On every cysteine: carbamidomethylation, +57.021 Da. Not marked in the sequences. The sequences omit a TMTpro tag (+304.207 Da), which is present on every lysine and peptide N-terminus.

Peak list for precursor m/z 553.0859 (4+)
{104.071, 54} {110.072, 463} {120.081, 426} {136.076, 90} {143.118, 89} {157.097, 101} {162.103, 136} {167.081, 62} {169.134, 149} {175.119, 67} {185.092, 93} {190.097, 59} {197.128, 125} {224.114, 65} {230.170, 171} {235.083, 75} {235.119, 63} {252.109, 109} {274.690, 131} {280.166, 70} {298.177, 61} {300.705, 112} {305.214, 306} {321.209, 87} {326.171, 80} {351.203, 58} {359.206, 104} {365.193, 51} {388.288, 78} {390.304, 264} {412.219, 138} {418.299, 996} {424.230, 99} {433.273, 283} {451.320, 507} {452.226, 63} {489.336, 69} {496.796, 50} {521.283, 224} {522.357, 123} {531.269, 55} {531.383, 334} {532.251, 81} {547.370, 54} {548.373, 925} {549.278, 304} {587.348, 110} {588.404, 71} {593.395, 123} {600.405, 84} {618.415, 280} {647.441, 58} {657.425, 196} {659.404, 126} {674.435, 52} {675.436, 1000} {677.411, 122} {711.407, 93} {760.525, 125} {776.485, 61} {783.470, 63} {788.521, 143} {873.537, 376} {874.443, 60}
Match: LISGLPSLNHPVEPK (confidence 99%)
Mods: only the fixed ones
Molecular formula: C89[13C]14H171N21[15N]4O27
Theoretical neutral mass: 2208.3127 Da
Error: +0.8 ppm
Intensity explained: 73%
Bond coverage: 10 of 14
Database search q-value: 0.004
Protein's organism: Homo sapiens
Order not shown by the fragments: P6-H10
Marked peaks: {"y1": 451.32, "y2": 548.37, "y2^2": 274.69, "y3": 677.41, "y4": 776.49, "y5": 873.54, "y10^2": 711.41, "b1": 418.30, "b2": 531.38, "b3": 618.42, "b4": 675.44, "b5": 788.52, "y3-H2O": 659.40, "y6-H2O^2": 496.80, "b3-H2O": 600.41, "b4-H2O": 657.43, "a1": 390.30, "a4": 647.44, "a5": 760.53, "PS-CO internal": 157.10, "PS-H2O internal": 167.08, "PV-CO internal": 169.13, "PS internal": 185.09, "PV internal": 197.13, "NH-CO internal": 224.11, "HP internal": 235.12, "NH internal": 252.11, "LPS-H2O internal": 280.17, "LPS internal": 298.18, "PVE internal": 326.17, "LNH internal": 365.19, "PSLN internal": 412.22, "SLNH internal": 452.23, "PSLNH internal": 549.28, "imm. H": 110.07, "whole tag": 305.21}

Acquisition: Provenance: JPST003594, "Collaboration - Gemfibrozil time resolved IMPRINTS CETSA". The sample comes from Homo sapiens. The peptides come from proteins digested with trypsin. Spectra from Q Exactive, fragmentation method HCD.